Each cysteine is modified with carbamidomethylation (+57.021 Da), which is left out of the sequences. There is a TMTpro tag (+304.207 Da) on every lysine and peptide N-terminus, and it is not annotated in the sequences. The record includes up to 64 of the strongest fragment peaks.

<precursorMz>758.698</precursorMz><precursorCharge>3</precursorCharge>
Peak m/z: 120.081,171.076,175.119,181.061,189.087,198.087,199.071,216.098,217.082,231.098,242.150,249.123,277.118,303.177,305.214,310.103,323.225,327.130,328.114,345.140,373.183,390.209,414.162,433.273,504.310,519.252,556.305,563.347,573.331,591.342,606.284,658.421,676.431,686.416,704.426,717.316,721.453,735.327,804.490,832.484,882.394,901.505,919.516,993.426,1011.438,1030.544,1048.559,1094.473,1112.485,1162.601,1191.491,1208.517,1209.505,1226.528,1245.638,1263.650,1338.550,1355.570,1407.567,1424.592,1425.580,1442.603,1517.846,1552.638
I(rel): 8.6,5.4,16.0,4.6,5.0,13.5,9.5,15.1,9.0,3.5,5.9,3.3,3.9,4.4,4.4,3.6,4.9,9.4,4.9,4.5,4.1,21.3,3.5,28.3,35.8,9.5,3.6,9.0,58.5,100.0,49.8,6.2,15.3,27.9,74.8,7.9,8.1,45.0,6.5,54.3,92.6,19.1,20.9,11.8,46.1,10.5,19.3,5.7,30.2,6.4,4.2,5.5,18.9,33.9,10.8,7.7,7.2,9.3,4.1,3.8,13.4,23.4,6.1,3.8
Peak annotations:
m/z 175.119: y1 +R
m/z 303.177: y2 +Q
m/z 390.209: y3 +S
m/z 519.252: y4 +E
m/z 606.284: y5 +S
m/z 735.327: y6 +E
m/z 882.394: y7 +F
m/z 1011.438: y8 +E
m/z 1112.485: y9 +T
m/z 1226.528: y10 +N
m/z 1355.570: y11 +E
m/z 1442.603: y12 +S
m/z 433.273: b1 +Q
m/z 504.310: b2 +A
m/z 591.342: b3 +S
m/z 704.426: b4 +L
m/z 832.484: b5 +Q
m/z 919.516: b6 +S
m/z 1048.559: b7 +E
m/z 1162.601: b8 +N
m/z 1263.650: b9 +T
m/z 373.183: y3-17
m/z 717.316: y6-18
m/z 993.426: y8-18
m/z 1094.473: y9-18
m/z 1208.517: y10-18
m/z 1209.505: y10-17
m/z 1338.550: y11-17
m/z 1424.592: y12-18
m/z 1425.580: y12-17
m/z 1552.638: y13-18
m/z 573.331: b3-18
m/z 686.416: b4-18
m/z 901.505: b6-18
m/z 1030.544: b7-18
m/z 1245.638: b9-18
m/z 563.347: a3
m/z 676.431: a4
m/z 804.490: a5
m/z 189.087: int. SE-28
m/z 198.087: int. QS-18
m/z 199.071: int. SE-18
m/z 216.098: int. QS
m/z 217.082: int. SE
m/z 231.098: int. TE
m/z 242.150: int. LQ
m/z 249.123: int. EF-28
m/z 277.118: int. EF
m/z 327.130: int. QSE-18
m/z 345.140: int. QSE
m/z 120.081: imm(F)
m/z 305.214: tag ion
Possible identities: {"QASLQSENTEFESESQR": "very high, 99%"}
Modified residues: only the fixed ones | Chemical formula: C87[13C]7H149N25[15N]2O38 | Explained intensity: 95% | Observed mass: 2273.072 Da | Residues whose order the peaks leave open: none

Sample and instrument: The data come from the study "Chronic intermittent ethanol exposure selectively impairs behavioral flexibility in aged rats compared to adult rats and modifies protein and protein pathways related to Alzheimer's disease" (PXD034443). The sample under study is from Rattus norvegicus. Sample conditions: material: hippocampus; time: aged (70 weeks old at start); tmt mix: ethanol gavage and water gavage rats; fraction: 6. Cleaved with trypsin. Instrument for these spectra: Q Exactive HF.